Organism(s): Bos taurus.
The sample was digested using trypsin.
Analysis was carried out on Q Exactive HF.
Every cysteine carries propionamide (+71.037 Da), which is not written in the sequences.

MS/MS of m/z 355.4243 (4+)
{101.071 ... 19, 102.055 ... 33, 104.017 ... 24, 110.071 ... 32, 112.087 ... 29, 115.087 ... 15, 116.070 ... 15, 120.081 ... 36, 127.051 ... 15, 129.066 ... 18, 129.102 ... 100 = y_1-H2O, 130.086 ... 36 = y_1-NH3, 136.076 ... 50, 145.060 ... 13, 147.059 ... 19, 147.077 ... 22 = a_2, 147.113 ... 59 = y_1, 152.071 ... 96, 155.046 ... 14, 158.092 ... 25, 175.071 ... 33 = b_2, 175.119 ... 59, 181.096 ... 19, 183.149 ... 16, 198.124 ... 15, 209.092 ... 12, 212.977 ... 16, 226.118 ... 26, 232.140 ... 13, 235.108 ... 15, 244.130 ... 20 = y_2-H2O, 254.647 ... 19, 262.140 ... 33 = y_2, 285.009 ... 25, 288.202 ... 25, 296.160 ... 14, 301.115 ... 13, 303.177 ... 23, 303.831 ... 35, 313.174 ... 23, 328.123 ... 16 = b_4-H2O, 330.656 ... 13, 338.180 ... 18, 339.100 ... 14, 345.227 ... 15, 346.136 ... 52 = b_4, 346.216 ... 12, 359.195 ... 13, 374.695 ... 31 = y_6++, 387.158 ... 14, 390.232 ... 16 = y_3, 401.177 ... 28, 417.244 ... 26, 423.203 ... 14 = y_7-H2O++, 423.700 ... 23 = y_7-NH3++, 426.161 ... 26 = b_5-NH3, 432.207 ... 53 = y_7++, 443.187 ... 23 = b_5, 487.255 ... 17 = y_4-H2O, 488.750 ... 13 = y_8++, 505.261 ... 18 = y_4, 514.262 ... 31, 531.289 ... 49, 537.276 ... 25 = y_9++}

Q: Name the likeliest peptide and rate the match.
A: SSGNPLN[Deamidated]DKDKDK
Probability correct: 0.98

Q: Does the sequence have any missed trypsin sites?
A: 2, located after K9 and K11.

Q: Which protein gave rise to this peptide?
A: Basigin (BSG, A0AAA9SSZ2), residues 300 to 312.